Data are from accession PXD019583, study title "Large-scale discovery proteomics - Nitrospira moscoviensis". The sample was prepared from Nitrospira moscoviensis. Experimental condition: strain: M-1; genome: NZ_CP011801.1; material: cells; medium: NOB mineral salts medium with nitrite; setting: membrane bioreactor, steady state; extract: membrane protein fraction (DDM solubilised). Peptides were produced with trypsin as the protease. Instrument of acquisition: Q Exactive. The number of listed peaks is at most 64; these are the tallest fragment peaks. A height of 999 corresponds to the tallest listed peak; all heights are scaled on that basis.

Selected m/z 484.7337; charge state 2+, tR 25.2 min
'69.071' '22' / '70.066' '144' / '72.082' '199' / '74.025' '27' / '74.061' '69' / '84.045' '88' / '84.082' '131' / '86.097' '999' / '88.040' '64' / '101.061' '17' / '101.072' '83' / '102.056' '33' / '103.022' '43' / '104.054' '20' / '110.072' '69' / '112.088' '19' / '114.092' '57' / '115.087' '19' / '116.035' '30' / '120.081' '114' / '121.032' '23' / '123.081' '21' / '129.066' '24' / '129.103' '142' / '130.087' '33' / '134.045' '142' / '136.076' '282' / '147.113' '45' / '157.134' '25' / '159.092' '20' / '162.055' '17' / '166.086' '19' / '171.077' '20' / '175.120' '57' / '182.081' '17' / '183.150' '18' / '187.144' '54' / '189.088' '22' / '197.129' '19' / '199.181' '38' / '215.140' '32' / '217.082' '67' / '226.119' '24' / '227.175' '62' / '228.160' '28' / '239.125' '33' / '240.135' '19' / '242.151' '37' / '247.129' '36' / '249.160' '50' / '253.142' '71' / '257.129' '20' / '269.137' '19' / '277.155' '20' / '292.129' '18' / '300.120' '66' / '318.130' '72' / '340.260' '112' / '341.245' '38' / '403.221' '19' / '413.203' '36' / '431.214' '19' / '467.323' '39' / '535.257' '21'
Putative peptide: TDTLQYLD
Estimated probability: 50%
Lower-ranked matches: n/a
Assignments: {"y1": 134.045, "y2": 247.129, "b2": 217.082, "b3": 318.130, "b4": 431.214, "y1-H2O": 116.035, "b3-H2O": 300.120, "b4-H2O": 413.203, "a1": 74.061, "a2": 189.088, "a4": 403.221, "int TL-CO": 187.144, "int TL-H2O": 197.129, "int TL": 215.140, "int LQ": 242.151, "int YL-CO": 249.160, "int YL": 277.155, "int QY": 292.129, "imm Q-NH3": 84.045, "imm L/I": 86.097, "imm D": 88.040, "imm Q": 101.072, "imm Y": 136.076}